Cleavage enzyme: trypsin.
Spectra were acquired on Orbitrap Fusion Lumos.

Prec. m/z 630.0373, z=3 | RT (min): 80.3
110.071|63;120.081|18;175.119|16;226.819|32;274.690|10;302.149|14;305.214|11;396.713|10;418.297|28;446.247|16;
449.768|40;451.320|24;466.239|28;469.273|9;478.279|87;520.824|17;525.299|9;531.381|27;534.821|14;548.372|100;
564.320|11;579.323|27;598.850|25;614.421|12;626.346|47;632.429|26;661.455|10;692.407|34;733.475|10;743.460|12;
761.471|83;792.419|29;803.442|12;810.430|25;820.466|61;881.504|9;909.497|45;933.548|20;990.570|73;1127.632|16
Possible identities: {"(tmtpro)-LLTEHGIQLLGYAR": "99%"}
Modified residues: a TMTpro tag on the N-terminus | Theoretical neutral mass: 1887.0903 Da | Error: -0.1 ppm | Explained intensity: 64% | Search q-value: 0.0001 | Measured neutral mass: 1887.090 Da | Residues the ladder does not order: G11-A13
Fragment assignments: [(110.071, "immonium H"), (175.119, "y1"), (305.214, "cleaved tag"), (418.297, "b1"), (449.768, "b5++"), (466.239, "y4"), (469.273, "b6-H2O++"), (478.279, "b6++"), (531.381, "b2"), (534.821, "b7++"), (564.320, "y10++"), (579.323, "y5"), (598.850, "b8++"), (614.421, "b3-H2O"), (632.429, "b3"), (692.407, "y6"), (733.475, "a4"), (743.460, "b4-H2O"), (761.471, "b4"), (803.442, "y7-NH3"), (820.466, "y7"), (933.548, "y8"), (990.570, "y9"), (1127.632, "y10")]